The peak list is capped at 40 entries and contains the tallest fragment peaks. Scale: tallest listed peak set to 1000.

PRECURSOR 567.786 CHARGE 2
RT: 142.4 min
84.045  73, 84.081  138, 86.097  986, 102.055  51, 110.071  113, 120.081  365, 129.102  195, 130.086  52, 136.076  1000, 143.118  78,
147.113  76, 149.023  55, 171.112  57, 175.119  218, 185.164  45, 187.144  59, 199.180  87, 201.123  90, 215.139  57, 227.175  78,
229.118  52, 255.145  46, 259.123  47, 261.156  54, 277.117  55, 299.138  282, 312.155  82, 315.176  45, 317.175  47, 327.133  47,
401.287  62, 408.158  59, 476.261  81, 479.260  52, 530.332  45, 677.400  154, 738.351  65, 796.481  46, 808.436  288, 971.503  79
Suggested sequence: YYMFELLR [0.99]
Chemical formula: C55H79N11O13S; Calculated monoisotopic mass: 1133.5580 Da; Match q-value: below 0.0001; Protein match: non-specific serine/threonine protein kinase (G4VR11); Protein positions: 133-140; Taxon: Schistosoma mansoni; Neutral mass: 1133.557 Da; Stretches of unproven order: none
Explained peaks:
| m/z | ion |
|---|---|
| 136.076 | immonium Y |
| 86.097 | immonium L/I |
| 120.081 | immonium F |
| 808.436 | y6 |
| 299.138 | a2 |
| 175.119 | y1 |
| 677.400 | y5 |
| 199.180 | internal LL-28 |
| 971.503 | y7 |
| 227.175 | internal LL |
| 84.045 | immonium E-18 |
| 401.287 | y3 |
| 408.158 | internal MFE |
| 277.117 | internal FE |
| 102.055 | immonium E |
| 327.133 | b2 |
| 530.332 | y4 |

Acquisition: Source organism: Schistosoma mansoni. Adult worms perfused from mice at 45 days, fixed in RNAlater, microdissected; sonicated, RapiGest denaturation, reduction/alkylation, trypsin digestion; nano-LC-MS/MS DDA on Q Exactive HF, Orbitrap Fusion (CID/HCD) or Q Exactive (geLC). Sample details: material: male head; time: adult, 45 days after mouse infection; sex: male. The digesting enzyme was trypsin.